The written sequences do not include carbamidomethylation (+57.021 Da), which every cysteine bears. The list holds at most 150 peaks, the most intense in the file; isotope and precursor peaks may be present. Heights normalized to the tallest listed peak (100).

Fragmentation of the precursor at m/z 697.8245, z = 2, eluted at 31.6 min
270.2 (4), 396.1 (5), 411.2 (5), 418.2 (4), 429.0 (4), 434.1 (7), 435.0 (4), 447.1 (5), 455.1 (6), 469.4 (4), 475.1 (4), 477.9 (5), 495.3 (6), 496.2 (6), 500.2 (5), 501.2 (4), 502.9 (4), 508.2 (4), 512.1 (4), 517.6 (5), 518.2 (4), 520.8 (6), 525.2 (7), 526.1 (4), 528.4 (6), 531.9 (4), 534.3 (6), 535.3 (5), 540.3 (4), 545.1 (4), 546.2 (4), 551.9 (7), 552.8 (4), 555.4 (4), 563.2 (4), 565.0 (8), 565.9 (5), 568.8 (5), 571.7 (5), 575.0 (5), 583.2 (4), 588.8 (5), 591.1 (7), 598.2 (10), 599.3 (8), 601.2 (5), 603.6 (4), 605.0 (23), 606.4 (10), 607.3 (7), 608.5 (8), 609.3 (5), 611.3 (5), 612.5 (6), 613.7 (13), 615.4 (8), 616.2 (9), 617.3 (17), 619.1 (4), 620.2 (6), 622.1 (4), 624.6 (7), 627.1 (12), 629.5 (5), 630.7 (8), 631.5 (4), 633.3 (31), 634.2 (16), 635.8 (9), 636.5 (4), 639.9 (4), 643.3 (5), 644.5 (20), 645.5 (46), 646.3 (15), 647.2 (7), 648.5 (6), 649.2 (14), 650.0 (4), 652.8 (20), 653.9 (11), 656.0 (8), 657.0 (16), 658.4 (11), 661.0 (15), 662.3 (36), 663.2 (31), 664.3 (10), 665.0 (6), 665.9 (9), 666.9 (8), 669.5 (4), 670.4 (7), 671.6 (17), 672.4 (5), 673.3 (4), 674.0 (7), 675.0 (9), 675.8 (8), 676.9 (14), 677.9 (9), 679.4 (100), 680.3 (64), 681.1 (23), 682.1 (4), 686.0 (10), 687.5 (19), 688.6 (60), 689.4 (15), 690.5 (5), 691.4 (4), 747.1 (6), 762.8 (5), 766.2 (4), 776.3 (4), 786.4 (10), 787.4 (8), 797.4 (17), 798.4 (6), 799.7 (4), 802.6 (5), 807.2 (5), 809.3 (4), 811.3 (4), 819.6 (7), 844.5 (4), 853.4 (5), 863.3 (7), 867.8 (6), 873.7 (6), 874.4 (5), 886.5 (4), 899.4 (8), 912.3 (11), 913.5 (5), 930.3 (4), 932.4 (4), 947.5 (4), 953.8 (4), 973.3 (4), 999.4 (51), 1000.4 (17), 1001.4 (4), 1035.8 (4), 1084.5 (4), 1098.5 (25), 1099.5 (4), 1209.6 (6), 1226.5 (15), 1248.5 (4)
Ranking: {"APQVSDGEDSYVK": 0.99}
Molecular formula: C59H91N15O24; Mass error: -1.2 ppm; Cleavages seen: 9 of 12; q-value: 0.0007; Order taken from the database: G7-E8, S10-V12
Marked peaks: 396.1 b(4); 496.2 y(4); 598.2 b(6); 611.3 y(5); 613.7 y(11) 2+; 662.3 y(12) 2+; 688.6 precursor-H2O 2+; 797.4 y(7); 798.4 y(7) 13C; 899.4 b(9); 912.3 y(8); 913.5 y(8) 13C; 999.4 y(9); 1000.4 y(9) 13C; 1098.5 y(10); 1099.5 y(10) 13C; 1226.5 y(11); 1248.5 b(12)

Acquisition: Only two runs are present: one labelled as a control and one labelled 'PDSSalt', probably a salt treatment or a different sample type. Digestion enzyme: trypsin. Method used for fragmentation: CID. Fragment tolerance: 0.5 m/z.